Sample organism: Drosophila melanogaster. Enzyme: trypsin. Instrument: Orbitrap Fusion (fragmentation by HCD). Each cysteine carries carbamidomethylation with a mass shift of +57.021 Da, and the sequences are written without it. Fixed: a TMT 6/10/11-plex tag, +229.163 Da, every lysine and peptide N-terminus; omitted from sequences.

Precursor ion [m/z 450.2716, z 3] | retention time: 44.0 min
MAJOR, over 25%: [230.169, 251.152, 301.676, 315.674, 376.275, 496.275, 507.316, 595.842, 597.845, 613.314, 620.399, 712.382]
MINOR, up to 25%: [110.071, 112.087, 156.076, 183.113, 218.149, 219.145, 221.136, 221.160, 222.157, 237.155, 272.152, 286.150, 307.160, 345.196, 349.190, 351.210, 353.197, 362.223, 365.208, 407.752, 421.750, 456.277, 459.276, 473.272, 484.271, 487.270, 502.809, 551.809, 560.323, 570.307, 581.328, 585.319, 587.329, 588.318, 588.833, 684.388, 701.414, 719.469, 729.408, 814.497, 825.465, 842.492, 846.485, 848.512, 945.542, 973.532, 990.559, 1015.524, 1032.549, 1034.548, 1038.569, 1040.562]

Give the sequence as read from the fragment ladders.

For the precursor at m/z 450.2716 in charge state 3+, the neutral mass is 1347.793 Da.

Reading the y ions from the C-terminus, with water plus a proton (19.018) as the start:
y1 376.275: +357.257 = K(+229.16)
y2 507.316: +131.041 = M
y3 620.399: +113.083 = L/I
y4 719.469: +99.070 = V
y5 848.512: +129.043 = E
Difference between MH+ and the last y ion: 500.29 = a gap (could be D + R, after taking off the terminal +229.16, in either order)

b ions in order from the N-terminus, measured from a proton (1.007):
b1 345.196: +344.189 = D with the terminal +229.16
b(n) 729.408: +384.212 = a gap (residues unknown)
b(n) 842.492: +113.084 = L/I
b(n) 973.532: +131.040 = M
From the final b ion to the whole peptide (MH+ minus water): 357.26 = K(+229.16)

From b 345.196, y 848.512 and the neutral mass: 156.10 = R

matched_peptide = DREVIMK; calculated_mass = 1347.795 Da. Note that the steps do not separate L from I.

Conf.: firm
Explained peaks:
112.087: R-NH3 immonium
230.169: tag ion
251.152: b2²⁺
286.150: int RE
307.160: b3-NH3²⁺
315.674: b3²⁺
345.196: b1
365.208: b4²⁺
376.275: y1
421.750: b5²⁺
484.271: b2-NH3
487.270: b6²⁺
502.809: y6²⁺
507.316: y2
613.314: b3-NH3
620.399: y3
701.414: a4
712.382: b4-NH3
719.469: y4
729.408: b4
814.497: a5
825.465: b5-NH3
842.492: b5
848.512: y5
945.542: a6
973.532: b6